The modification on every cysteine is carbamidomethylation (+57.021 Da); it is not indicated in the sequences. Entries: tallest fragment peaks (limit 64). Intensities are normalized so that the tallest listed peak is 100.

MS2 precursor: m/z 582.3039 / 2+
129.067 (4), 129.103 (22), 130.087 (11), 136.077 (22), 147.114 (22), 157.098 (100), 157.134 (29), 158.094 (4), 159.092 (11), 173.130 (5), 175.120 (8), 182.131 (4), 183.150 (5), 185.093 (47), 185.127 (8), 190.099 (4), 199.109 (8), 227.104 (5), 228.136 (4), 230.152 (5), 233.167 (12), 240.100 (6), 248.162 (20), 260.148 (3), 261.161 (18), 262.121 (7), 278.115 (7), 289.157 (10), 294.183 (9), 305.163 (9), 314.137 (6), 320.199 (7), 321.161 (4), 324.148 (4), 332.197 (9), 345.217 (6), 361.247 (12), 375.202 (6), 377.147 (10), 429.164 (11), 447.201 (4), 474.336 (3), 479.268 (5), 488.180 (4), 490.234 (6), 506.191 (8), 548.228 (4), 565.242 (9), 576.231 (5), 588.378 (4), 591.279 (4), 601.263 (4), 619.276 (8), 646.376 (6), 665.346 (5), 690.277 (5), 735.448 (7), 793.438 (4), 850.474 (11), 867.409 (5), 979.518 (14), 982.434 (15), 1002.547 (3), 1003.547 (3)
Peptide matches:
1. (+26)-SAEDFNIITK (prob. 85%)
Modifications: an acetaldehyde adduct on the N-terminus
Precursor error: +5.4 ppm
Explained intensity: 53%
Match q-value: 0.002
Stretches of unproven order: S1-A2
Annotation: 147.114 is y_1, 248.162 is y_2, 361.247 is y_3, 474.336 is y_4, 588.378 is y_5, 735.448 is y_6, 850.474 is y_7, 979.518 is y_8, 185.093 is b_2, 314.137 is b_3, 429.164 is b_4, 576.231 is b_5, 690.277 is b_6, 129.103 is y_1-H2O, 130.087 is y_1-NH3, 230.152 is y_2-H2O, 157.098 is a_2, 228.136 is int(NI), 262.121 is int(FN), 377.147 is int(DFN), 490.234 is int(DFNI), 506.191 is int(EDFN)

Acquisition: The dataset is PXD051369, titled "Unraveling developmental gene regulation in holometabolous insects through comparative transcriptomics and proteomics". Organism of origin: Bombyx mori. Sample details: material: whole animal; time: egg, freshly laid (white); stage: egg. Enzyme used for proteolysis: trypsin. Peptides were fragmented with HCD and the spectra were recorded on Orbitrap Exploris 480.